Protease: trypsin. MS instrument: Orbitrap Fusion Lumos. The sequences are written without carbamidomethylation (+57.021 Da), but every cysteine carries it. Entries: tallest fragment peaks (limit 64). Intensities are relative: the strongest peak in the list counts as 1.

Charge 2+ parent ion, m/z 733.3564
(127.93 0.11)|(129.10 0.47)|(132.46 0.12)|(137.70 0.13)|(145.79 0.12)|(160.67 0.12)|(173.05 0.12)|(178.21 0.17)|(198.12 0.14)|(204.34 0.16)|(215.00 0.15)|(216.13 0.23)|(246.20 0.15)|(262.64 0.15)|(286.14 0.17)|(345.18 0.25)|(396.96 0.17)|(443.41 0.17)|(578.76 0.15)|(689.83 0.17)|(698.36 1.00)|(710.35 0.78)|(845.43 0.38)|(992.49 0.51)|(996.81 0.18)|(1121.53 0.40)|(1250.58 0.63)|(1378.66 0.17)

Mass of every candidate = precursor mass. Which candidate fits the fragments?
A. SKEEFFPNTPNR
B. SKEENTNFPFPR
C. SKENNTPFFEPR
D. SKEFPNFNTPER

Option A. Matches among the b and y ions: 9 for A, 7 for B, 6 for C and 6 for D.

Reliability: very strong, 99%
Identified fragments: y_6 698.36, y_7 845.43, y_8 992.49, y_9 1121.53, y_10 1250.58, y_11 1378.66, y_11^2 689.83, b_2 216.13, b_3 345.18, b_2-H2O 198.12